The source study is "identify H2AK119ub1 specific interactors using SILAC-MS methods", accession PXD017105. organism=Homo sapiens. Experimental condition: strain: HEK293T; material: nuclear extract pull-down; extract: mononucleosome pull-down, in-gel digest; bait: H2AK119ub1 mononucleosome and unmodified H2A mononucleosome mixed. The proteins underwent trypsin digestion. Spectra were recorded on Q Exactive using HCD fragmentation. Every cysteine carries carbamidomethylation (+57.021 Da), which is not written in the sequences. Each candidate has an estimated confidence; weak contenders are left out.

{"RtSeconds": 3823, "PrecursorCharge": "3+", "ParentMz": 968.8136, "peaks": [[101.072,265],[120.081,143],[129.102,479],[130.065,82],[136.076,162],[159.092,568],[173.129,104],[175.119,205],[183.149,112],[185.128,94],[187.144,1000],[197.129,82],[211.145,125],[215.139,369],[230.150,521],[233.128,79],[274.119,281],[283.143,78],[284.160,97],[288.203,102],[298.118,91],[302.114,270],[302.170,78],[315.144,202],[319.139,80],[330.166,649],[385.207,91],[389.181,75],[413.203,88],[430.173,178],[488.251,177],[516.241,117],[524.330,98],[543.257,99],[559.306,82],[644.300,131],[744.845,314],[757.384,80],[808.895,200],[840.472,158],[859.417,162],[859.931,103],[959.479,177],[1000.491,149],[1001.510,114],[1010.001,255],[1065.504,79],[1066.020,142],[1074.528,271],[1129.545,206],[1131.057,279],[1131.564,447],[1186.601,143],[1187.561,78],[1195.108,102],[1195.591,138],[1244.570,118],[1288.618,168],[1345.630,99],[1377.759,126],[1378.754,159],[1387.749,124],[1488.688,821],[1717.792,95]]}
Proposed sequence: TLDWQLETSITKPFDECGGTTHVLR
Probability correct: 0.99
Error: +2.3 ppm
Cleavages seen: 18 of 24
Protein: Protein HIRA (HIRA, P54198)
Protein's organism: Homo sapiens
Assignments:
- imm(Q), 101.072
- imm(F), 120.081
- imm(W), 159.092
- y1, 175.119
- a2, 187.144
- b2-H2O, 197.129
- b2, 215.139
- int. TK, 230.150
- int. DW-CO, 274.119
- y2, 288.203
- int. DW, 302.114
- a3, 302.170
- int. WQ, 315.144
- b3, 330.166
- int. DWQ, 430.173
- a4, 488.251
- b4, 516.241
- y4, 524.330
- int. LDWQ, 543.257
- b5, 644.300
- y13++, 744.845
- b6, 757.384
- y14++, 808.895
- y8, 840.472
- y15++, 859.417
- y17++, 959.479
- y9, 1000.491
- y18++, 1010.001
- y19-H2O++, 1065.504
- y19-NH3++, 1066.020
- b9, 1074.528
- y10, 1129.545
- y20++, 1131.057
- y20++ M+1, 1131.564
- y21-NH3++, 1186.601
- y21++, 1195.108
- y11, 1244.570
- b11, 1288.618
- y23++, 1345.630
- y13, 1488.688